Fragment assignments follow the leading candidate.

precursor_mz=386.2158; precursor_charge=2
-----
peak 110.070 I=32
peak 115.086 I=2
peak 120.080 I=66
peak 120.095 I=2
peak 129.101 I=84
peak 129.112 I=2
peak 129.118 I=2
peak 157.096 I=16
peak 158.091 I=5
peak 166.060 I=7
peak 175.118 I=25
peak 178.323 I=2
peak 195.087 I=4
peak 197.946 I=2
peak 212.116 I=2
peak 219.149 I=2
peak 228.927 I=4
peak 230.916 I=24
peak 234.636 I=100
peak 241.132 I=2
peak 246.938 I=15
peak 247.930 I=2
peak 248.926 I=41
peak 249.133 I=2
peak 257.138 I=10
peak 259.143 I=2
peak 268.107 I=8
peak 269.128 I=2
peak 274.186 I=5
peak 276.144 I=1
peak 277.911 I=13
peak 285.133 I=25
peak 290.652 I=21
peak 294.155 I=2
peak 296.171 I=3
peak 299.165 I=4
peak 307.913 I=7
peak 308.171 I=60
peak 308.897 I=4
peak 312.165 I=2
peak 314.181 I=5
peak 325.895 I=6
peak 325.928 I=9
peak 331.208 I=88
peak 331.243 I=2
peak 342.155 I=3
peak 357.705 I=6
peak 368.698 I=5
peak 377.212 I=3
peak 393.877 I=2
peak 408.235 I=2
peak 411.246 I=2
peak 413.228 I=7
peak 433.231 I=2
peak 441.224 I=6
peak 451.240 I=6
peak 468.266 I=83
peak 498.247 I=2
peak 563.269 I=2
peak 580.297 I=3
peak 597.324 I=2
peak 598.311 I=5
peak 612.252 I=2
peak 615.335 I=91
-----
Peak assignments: y1 +R 175.118, y2 +V 274.186, y3 +G 331.208, y4 +H 468.266, y4²⁺ 234.636, y5 +F 615.335, y5²⁺ 308.171, y6²⁺ +V 357.705, b2 +GV 157.096, b4 +FH 441.224, b5 +G 498.247, y1-NH3 158.091, y3-NH3 314.181, y4-NH3 451.240, y5-NH3 598.311, a2 129.101, a4 413.228, prec-H2O²⁺ 377.212, internal-HG 195.087, internal-FH-CO 257.138, internal-FH 285.133, internal-HGV 294.155, internal-FHG 342.155, imm(H) 110.070, imm(F) 120.080, imm(R) 129.112
Call: GVFHGVR - high, 99%
Error: -2.2 ppm
Intensity explained: 77%
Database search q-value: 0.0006

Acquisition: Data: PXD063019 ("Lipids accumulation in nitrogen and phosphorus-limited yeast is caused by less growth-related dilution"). The study covers Yarrowia lipolytica and Rhodotorula toruloides. The sample: strain: IFO0880; material: cells; method: label-free data-dependent acquisition, Orbitrap Fusion Lumos. The protease used was trypsin. Precursors were fragmented using HCD.